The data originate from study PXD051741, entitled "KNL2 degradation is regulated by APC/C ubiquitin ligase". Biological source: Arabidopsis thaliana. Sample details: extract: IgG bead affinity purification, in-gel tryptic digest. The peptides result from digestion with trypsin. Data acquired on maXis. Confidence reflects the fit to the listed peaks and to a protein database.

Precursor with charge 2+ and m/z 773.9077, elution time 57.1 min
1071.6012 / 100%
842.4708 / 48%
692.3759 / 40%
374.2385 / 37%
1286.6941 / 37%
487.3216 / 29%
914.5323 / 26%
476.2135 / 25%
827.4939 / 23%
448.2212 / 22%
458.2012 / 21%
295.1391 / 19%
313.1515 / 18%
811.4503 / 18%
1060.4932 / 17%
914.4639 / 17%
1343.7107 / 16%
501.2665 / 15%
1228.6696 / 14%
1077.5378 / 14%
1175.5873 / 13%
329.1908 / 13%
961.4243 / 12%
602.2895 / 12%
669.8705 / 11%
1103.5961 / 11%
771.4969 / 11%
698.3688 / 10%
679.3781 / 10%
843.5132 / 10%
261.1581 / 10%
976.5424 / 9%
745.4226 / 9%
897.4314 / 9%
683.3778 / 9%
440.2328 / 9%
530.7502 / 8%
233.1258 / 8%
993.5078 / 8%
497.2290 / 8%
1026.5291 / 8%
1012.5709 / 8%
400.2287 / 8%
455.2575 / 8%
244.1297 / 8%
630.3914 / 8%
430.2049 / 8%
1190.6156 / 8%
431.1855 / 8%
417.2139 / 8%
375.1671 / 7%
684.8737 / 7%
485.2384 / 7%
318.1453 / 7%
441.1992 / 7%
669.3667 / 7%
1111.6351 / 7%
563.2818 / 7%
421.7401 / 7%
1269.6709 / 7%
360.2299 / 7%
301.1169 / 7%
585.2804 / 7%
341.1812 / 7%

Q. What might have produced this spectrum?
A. {"YPGGTPMAWVILNK": "high"}

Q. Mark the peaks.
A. 1071.60 y9; 692.38 y13++; 374.24 y3; 1286.69 y12; 487.32 y4; 476.21 b5; 448.22 a5; 458.20 b5-H2O; 313.15 internal PGGT; 1060.49 b10; 961.42 b9; 698.37 internal PMAWVI; 843.51 y7; 261.16 y2; 683.38 y13-H2O++; 233.13 a2; 244.13 y2-NH3; 375.17 b4; 318.15 b3; 1269.67 y12-NH3